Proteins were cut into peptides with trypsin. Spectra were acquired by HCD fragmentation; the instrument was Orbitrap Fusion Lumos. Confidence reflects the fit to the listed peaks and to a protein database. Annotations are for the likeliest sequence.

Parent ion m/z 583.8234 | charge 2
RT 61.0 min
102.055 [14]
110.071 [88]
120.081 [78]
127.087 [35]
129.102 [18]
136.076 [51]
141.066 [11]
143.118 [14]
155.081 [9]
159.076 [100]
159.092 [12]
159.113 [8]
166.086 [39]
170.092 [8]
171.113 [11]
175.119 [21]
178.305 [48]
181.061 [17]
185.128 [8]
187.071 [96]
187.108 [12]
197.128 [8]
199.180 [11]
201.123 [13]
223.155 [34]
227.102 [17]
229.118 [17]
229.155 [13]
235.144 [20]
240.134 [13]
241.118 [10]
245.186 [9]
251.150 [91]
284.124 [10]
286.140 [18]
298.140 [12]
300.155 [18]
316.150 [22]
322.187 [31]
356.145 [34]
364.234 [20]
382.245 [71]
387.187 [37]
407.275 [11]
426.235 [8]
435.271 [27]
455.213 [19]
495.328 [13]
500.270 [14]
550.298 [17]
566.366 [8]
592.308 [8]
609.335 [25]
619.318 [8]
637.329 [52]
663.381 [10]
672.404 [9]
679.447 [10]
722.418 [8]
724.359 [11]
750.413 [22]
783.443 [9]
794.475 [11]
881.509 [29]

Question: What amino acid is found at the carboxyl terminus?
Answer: Residue: leucine or isoleucine (L/I).

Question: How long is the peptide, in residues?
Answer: Length: 11 residues.

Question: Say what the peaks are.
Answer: imm. H at 110.071 | a2 at 159.076 | b2 at 187.071 | y2 at 245.186 | b3 at 286.140 | int SDL-H2O at 298.140 | int DLA at 300.155 | int SDL at 316.150 | int ALH at 322.187 | y3-H2O at 364.234 | y3 at 382.245 | int SDLA at 387.187 | int LALH at 435.271 | y4 at 495.328 | y5 at 566.366 | y6 at 679.447 | y7 at 794.475 | y8 at 881.509

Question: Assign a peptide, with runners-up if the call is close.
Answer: {"DAVSDLALHLL": "99%"}

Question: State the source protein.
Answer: T-complex protein 1 subunit delta (O3P69_003901, A0AAW0UE47), residues 302 to 312.

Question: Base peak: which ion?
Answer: At m/z 159.076: a2, corresponding to the first 2 residues (DA), charge 1+, minus CO.